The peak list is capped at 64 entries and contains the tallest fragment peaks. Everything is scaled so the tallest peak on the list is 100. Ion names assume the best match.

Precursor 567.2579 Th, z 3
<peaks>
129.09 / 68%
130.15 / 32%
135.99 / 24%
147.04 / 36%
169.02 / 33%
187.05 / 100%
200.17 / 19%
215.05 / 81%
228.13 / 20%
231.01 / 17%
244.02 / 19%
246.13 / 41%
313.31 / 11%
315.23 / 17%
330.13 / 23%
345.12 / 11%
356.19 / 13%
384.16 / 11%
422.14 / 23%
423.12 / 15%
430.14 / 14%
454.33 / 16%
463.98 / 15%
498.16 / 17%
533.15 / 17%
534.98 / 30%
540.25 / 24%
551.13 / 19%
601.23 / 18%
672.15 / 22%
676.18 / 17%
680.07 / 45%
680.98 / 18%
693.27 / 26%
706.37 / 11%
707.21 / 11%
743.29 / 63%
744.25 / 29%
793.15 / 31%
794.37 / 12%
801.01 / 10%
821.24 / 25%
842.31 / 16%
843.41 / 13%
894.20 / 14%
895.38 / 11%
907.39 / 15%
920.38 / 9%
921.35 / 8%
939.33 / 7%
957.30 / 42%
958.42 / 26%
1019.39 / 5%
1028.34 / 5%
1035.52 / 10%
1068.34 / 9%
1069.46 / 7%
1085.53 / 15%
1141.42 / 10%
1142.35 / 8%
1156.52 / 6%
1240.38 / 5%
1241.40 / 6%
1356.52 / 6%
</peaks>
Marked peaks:
- y1-H2O, 129.09
- y1, 147.04
- a2, 187.05
- b2, 215.05
- y2-H2O, 228.13
- y2, 246.13
- y8²⁺, 422.14
- b8²⁺, 430.14
- y5, 601.23
- y6, 672.15
- y7 or b7, 743.29
- y15²⁺, 801.01
- y8, 842.31
- y9 or b9, 957.30
- b10, 1028.34
- y10, 1085.53
- y11, 1156.52
Putative peptide: VDVDDAQDVAAHCDVK
Reliability: 99%
Modifications: none
Elemental formula: C69H110N20O28S
Calculated monoisotopic mass: 1698.7519 Da
Precursor mass error: -0.0 ppm
Bond coverage: 9 of 15
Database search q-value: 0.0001
From protein: MGC80314 protein (XB5909790.S, Q6GQ64)
Organism: Xenopus laevis

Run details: Sample species: Xenopus laevis. The peptides result from digestion with trypsin. Instrument: Orbitrap Fusion (fragmentation by HCD). Fragment masses are of low resolution, good to about 0.5 m/z.